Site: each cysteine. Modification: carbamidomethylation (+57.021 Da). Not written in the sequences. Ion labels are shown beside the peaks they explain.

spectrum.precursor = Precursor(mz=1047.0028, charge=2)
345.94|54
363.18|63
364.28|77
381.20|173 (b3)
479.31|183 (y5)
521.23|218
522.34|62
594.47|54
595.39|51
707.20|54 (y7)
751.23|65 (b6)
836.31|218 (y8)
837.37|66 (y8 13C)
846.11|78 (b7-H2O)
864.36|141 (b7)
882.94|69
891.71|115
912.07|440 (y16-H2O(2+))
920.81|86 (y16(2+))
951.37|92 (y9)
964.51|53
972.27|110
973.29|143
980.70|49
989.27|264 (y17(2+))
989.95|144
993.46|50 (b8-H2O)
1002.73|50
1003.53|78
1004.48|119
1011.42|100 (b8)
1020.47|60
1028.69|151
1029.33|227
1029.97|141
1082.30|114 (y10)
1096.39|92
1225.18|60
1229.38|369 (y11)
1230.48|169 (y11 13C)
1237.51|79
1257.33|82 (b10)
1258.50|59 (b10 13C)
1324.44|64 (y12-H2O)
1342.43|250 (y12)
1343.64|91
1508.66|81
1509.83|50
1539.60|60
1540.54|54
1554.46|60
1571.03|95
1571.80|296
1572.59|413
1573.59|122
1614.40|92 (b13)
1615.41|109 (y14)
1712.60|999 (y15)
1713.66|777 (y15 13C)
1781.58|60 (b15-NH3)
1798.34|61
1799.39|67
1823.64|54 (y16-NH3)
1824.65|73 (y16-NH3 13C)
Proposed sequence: DHQPCIIFMDEIDAIGGR(+6.02), confident
PTMs: a heavy SILAC label on R18
Share of listed intensity explained: 58%
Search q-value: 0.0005
Organism: Mus musculus
Neutral mass: 2091.991 Da

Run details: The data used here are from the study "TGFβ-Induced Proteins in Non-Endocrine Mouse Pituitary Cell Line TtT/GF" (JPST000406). Species of origin: Mus musculus. Sample conditions: strain: TtT/GF; material: cultured cells; silac mix: vehicle (light) and SB431542 TGFβ receptor I inhibitor (heavy); fraction: fraction 2. The digest was prepared with trypsin. These spectra were measured on LTQ Orbitrap. The fragment scans are low resolution (about ±0.5 m/z).